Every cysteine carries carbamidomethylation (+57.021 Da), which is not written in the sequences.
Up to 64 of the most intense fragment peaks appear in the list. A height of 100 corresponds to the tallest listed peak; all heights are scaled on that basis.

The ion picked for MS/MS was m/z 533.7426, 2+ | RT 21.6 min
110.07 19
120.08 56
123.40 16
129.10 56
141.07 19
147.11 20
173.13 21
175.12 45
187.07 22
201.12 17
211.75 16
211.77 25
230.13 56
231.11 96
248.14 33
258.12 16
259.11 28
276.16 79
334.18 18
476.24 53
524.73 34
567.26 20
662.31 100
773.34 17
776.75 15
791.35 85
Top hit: QFEGEAETR
ID confidence: almost certain, 99%
Elemental formula: C44H67N13O18
Error: -1.9 ppm
Intensity explained: 50%
Protein match: Trigger factor (tig, Q837W3)
Neutral mass: 1065.471 Da
Peak labels:
ion	m/z
y6	662.31
y7	791.35
immonium F	120.08
y4	476.24
y1	175.12
parent-H2O²⁺	524.73
a2	248.14
b2-NH3	259.11
int. EG	187.07
y7-H2O	773.34
b2-H2O	258.12

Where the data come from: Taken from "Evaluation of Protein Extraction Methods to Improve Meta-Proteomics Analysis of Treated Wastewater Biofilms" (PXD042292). The study compares protein extraction methods for metaproteomics of reclaimed water biofilms. Six methods (B-PER, RIPA, PreOmics, SDS, AllPrep, Urea) were tested on a mixed culture of four bacteria, and the best four were then applied to non-chlorinated and chlorinated treated wastewater effluent biofilms. Digestion was done with trypsin. The spectra were recorded on Q Exactive HF.